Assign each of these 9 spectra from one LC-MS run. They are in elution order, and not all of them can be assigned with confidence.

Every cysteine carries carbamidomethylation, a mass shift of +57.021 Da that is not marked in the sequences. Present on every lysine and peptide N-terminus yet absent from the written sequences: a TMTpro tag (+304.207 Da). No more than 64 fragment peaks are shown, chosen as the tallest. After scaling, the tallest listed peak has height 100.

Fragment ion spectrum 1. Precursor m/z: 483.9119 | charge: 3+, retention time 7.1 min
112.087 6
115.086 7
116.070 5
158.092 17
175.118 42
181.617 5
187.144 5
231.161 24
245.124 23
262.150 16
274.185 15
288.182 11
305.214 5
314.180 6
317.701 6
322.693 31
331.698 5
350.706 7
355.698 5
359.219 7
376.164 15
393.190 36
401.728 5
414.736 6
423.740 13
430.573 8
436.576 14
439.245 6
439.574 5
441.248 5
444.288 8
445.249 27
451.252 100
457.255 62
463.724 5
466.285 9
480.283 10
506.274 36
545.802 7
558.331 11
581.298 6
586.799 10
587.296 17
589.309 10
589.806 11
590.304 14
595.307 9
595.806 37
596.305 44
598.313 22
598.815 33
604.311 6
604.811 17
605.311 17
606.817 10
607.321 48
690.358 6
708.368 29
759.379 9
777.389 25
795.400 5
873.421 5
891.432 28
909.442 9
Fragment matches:
175.118  y1
262.150  y2
393.190  y3
506.274  y4
607.321  y5
708.368  y6
231.161  b1(2+)
288.182  b2(2+)
158.092  y1-NH3
245.124  y2-NH3
376.164  y3-NH3
589.309  y5-H2O
690.358  y6-H2O
777.389  y7-H3PO4
891.432  y8-H3PO4
558.331  b2-NH3
322.693  b3-H3PO4(2+)
423.740  b5-H3PO4(2+)
463.724  b5-H2O(2+)
480.283  b6-H3PO4(2+)
545.802  b7-H3PO4(2+)
451.252  p-H3PO4(3+)
112.087  Imm-R-NH3
305.214  cleaved tag
Call: RNS[+79.9663]TTIMSR
Est. probability: 95%
Not ruled out: none
Calculated monoisotopic mass: 1448.7132 Da; Bonds covered: 8 of 8; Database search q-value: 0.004

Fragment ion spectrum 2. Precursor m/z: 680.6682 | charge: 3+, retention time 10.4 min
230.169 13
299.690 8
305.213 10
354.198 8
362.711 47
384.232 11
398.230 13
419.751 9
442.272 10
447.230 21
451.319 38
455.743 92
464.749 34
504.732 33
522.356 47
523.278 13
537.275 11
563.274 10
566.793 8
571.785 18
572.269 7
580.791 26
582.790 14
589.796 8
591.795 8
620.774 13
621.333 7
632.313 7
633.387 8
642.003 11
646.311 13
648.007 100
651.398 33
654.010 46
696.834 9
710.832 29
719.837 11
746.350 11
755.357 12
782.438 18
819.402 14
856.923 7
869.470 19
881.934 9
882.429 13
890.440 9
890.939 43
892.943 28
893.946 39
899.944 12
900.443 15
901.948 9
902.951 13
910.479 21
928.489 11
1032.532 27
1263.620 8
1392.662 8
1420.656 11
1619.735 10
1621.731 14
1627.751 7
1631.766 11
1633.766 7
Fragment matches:
451.319  y1
522.356  y2
651.398  y3
782.438  y4
869.470  y5
1032.532  y6
442.272  b1
299.690  b2(2+)
504.732  b6(2+)
633.387  y3-H2O
362.711  b4-H3PO4(2+)
398.230  b5-H3PO4(2+)
910.479  b6-H3PO4
455.743  b6-H3PO4(2+)
537.275  b7-H3PO4(2+)
580.791  b8-H3PO4(2+)
620.774  b8-H2O(2+)
646.311  b9-H3PO4(2+)
1420.656  b10-H3PO4
710.832  b10-H3PO4(2+)
746.350  b11-H3PO4(2+)
648.007  p-H3PO4(3+)
305.213  cleaved tag
Call: HRGS[+79.9663]ADYSMEAK
Est. probability: 99%
Not ruled out: none
Calculated monoisotopic mass: 2038.9793 Da; Bonds covered: 8 of 11; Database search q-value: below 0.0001

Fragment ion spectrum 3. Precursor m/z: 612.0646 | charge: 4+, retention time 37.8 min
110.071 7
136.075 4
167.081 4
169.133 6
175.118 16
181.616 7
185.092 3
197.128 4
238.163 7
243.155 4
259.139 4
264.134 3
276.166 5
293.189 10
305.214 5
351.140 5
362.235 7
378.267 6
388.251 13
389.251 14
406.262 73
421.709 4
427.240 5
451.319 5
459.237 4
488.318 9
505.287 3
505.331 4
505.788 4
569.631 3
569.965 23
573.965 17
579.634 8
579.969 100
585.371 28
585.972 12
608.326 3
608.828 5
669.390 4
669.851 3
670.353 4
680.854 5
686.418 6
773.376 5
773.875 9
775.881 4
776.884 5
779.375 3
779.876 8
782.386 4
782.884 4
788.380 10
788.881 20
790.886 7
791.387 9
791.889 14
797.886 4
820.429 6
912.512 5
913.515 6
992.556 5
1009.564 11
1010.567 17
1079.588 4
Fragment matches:
175.118  y1
276.166  y2
389.251  y3
488.318  y4
585.371  y5
293.189  y5(2+)
686.418  y6
912.512  y8
1009.564  y9
505.287  y9(2+)
406.262  b1
259.139  y2-NH3
608.326  y11-H3PO4(2+)
669.390  b4-H2O
669.851  b11-H3PO4(2+)
378.267  a1
110.071  Imm-H
305.214  cleaved tag
608.828  y11-H3PO4(2+) 13C
670.353  b11-H3PO4(2+) 13C
Call: TPPSTTVGSHS[+79.9663]PPETPVLTR
Est. probability: 75%
Not ruled out: TPPS[+79.9663]TTVGSHSPPETPVLTR, 5%; TPPSTTVGS[+79.9663]HSPPETPVLTR, 5%; TPPSTT[+79.9663]VGSHSPPETPVLTR, 5%

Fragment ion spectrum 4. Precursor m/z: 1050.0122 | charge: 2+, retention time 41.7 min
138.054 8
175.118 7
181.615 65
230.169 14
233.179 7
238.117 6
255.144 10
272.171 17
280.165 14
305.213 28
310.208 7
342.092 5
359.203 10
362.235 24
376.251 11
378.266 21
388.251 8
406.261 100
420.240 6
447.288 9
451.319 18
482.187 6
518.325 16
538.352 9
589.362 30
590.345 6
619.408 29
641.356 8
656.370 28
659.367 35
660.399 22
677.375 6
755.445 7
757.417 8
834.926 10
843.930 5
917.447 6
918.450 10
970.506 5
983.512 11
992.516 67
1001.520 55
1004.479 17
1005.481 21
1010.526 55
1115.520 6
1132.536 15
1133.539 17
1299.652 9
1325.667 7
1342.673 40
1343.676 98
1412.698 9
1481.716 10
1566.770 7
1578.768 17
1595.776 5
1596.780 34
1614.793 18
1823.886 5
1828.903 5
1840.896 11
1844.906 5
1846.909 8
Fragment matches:
175.118  y1
272.171  y2
359.203  y3
656.370  y6
757.417  y7
917.447  y8
1004.479  y9
1132.536  y10
1342.673  y12
406.261  b1
590.345  b3
255.144  y2-NH3
1115.520  y10-NH3
1595.776  y15-H3PO4
659.367  b4-H3PO4
378.266  a1
305.213  cleaved tag
1005.481  y9 13C
1133.539  y10 13C
Call: TPSS[+79.9663]PLQSCTPSLSPR
Est. probability: 99%
Not ruled out: none
Calculated monoisotopic mass: 2098.0091 Da; Bonds covered: 11 of 15; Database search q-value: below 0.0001

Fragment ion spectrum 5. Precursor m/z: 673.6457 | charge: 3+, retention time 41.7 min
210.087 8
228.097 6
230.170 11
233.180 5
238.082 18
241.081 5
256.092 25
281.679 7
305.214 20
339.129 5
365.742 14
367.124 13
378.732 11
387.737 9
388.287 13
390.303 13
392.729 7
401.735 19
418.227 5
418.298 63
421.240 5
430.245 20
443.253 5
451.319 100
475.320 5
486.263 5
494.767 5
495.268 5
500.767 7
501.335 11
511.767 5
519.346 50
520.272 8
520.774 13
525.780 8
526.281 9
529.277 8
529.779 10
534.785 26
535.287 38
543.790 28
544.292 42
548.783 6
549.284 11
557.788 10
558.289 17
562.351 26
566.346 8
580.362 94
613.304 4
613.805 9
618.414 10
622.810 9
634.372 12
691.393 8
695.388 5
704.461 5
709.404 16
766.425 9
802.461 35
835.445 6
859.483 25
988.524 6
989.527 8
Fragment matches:
451.319  y1
580.362  y2
709.404  y3
766.425  y4
418.298  b1
519.346  b2
618.414  b3
562.351  y2-H2O
281.679  y2-H2O(2+)
691.393  y3-H2O
835.445  y5-H3PO4
418.227  y5-H3PO4(2+)
501.335  b2-H2O
802.461  b5-H3PO4
859.483  b6-H3PO4
988.524  b7-H3PO4
390.303  a1
305.214  cleaved tag
989.527  b7-H3PO4 13C
Call: LTVS[+79.9663]DGES[+79.9663]GEEK
Est. probability: 99%
Not ruled out: none
Calculated monoisotopic mass: 2017.9143 Da; Bonds covered: 7 of 11

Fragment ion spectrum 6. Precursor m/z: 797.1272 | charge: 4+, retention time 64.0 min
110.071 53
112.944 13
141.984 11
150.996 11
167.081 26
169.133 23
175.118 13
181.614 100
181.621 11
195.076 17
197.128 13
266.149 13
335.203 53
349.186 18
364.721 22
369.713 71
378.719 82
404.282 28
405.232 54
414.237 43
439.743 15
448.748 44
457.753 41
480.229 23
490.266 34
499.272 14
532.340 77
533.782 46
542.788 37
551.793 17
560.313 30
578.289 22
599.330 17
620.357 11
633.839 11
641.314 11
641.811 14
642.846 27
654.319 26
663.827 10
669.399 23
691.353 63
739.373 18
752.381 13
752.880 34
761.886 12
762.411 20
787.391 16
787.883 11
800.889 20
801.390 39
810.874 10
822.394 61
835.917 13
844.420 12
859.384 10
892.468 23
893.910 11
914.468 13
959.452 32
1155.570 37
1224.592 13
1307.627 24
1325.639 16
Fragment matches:
175.118  y1
560.313  y6
691.353  y7
822.394  y8
959.452  y9
480.229  y9(2+)
1155.570  y11
578.289  y11(2+)
404.282  b1
532.340  b2
669.399  b3
335.203  b3(2+)
378.719  b4(2+)
414.237  b5(2+)
1224.592  y12-H3PO4
1325.639  y13-H3PO4
893.910  y17-NH3(2+)
369.713  b4-H2O(2+)
405.232  b5-H2O(2+)
448.748  b6-H3PO4(2+)
499.272  b7-H3PO4(2+)
542.788  b8-H3PO4(2+)
599.330  b9-H3PO4(2+)
642.846  b10-H3PO4(2+)
169.133  internal PV-CO
197.128  internal PV
110.071  Imm-H
Call: VQHSAS[+79.9663]TSLSPSPVTS[+79.9663]PVHMMGTGIGR
Est. probability: 35%
Not ruled out: VQHS[+79.9663]ASTSLSPSPVTS[+79.9663]PVHMMGTGIGR, 30%; VQHSAST[+79.9663]SLSPSPVTS[+79.9663]PVHMMGTGIGR, 20%; VQHSASTS[+79.9663]LSPSPVTS[+79.9663]PVHMMGTGIGR, 10%

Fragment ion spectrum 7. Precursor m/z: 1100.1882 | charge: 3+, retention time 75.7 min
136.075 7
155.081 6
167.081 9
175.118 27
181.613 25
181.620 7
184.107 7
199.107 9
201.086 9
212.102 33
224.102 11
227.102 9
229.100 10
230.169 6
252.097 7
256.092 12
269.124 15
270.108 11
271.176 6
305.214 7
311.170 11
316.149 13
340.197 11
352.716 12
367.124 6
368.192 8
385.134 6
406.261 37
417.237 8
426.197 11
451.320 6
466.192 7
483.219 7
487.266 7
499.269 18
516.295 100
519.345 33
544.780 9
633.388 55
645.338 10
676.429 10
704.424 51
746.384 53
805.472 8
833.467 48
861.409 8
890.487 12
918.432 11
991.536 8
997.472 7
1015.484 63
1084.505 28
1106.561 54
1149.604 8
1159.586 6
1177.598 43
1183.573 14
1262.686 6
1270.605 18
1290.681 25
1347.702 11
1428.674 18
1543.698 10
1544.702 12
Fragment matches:
175.118  y1
516.295  y4
645.338  y5
746.384  y6
861.409  y7
918.432  y8
1015.484  y9
406.261  b1
519.345  b2
633.388  b3
704.424  b4
833.467  b5
890.487  b6
991.536  b7
1106.561  b8
1177.598  b9
1290.681  b10
1347.702  b11
271.176  y2-NH3
499.269  y4-NH3
997.472  y9-H2O
1084.505  y10-H3PO4
1183.573  y11-H3PO4
1270.605  y12-H3PO4
1428.674  y14-H3PO4
1543.698  y15-H3PO4
1159.586  b9-H2O
676.429  a4
805.472  a5
1149.604  a9
1262.686  a10
155.081  internal GP
184.107  internal PN-CO
199.107  internal EP-CO
201.086  internal AE
212.102  internal PN
227.102  internal EP
229.100  internal PM
269.124  internal GPN
270.108  internal PGD
311.170  internal PNV
368.192  internal GPNV
426.197  internal PNVD
483.219  internal PNVDG
305.214  cleaved tag
1544.702  y15-H3PO4 13C
Call: TLNAEGTDALGPNVDGTSVS[+79.9663]PGDTEPMIR
Est. probability: 99%
Not ruled out: none
Calculated monoisotopic mass: 3297.5397 Da; Bonds covered: 18 of 28

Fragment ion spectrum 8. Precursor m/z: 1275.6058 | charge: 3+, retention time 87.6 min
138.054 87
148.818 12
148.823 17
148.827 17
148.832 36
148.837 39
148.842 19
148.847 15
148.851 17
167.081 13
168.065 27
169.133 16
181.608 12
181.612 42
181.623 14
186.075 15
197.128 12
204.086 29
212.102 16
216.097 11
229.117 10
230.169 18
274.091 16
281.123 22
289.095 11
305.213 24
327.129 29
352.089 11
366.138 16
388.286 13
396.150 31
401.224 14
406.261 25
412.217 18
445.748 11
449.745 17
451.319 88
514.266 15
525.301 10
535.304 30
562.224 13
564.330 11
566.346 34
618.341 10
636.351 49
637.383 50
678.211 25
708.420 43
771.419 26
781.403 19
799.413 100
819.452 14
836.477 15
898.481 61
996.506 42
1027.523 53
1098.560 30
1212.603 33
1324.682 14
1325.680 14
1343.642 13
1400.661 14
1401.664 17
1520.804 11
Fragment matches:
451.319  y1
566.346  y2
637.383  y3
708.420  y4
836.477  y5
996.506  y6
1324.682  y9
1520.804  y11
406.261  b1
535.304  b2
636.351  b3
799.413  b4
898.481  b5
1027.523  b6
1098.560  b7
1212.603  b8
1343.642  b9
1400.661  b10
819.452  y5-NH3
618.341  b3-H2O
781.403  b4-H2O
771.419  a4
169.133  internal PV-CO
197.128  internal PV
212.102  internal NP
216.097  internal TN
229.117  internal VE
289.095  internal CQ
327.129  internal PND
352.089  internal PSS[+79.9663]
412.217  internal LNPS
525.301  internal PVTNI
678.211  internal PSS[+79.9663]PND
305.213  cleaved tag
1325.680  y9 13C
1401.664  b10 13C
Call: TETYVEANMGLNPSS[+79.9663]PNDPVTNICQAADK
Est. probability: 80%
Not ruled out: TETYVEANMGLNPS[+79.9663]SPNDPVTNICQAADK, 20%

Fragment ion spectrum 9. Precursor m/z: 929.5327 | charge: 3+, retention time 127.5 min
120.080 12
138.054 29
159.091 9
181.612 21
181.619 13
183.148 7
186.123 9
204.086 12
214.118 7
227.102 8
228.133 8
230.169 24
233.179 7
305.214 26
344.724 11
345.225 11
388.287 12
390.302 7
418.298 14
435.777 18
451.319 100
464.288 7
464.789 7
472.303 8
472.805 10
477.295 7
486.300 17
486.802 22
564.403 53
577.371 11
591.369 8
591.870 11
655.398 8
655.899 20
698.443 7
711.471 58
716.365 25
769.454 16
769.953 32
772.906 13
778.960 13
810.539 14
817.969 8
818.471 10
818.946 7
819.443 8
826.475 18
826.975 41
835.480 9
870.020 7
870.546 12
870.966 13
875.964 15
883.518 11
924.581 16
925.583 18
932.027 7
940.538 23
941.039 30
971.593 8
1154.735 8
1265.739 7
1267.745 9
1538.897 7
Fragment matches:
451.319  y1
564.403  y2
711.471  y3
810.539  y4
924.581  y5
418.298  b1
344.724  b3(2+)
870.546  b5-H3PO4
435.777  b5-H3PO4(2+)
971.593  b6-H3PO4
486.300  b6-H3PO4(2+)
591.369  b8-H3PO4(2+)
655.398  b10-H3PO4(2+)
769.454  b12-H3PO4(2+)
826.475  b13-H3PO4(2+)
390.302  a1
120.080  Imm-F
305.214  cleaved tag
591.870  b8-H3PO4(2+) 13C
925.583  y5 13C
Call: INRLS[+79.9663]TPIAGLDNINVFLK
Est. probability: 90%
Not ruled out: INRLST[+79.9663]PIAGLDNINVFLK, 5%
Calculated monoisotopic mass: 2785.5752 Da; Bonds covered: 7 of 18; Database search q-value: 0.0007

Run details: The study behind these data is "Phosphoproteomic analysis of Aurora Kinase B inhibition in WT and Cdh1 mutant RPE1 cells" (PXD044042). Species of origin: Homo sapiens. Urea lysis, reduction/alkylation, LysC/trypsin digestion, TMT16 labelling, pooling, Fe-NTA phosphopeptide enrichment, StageTip desalting; hrMS2 on Orbitrap Eclipse (flow-through fractionated by basic reverse phase for RTS-SPS-MS3). Recorded for this sample: strain: RPE1; material: cells; tmt mix: wild type and Cdh1 mutant, barasertib and untreated. Protease used: trypsin. The fragmentation method was HCD, and the measurements were made on Orbitrap Eclipse.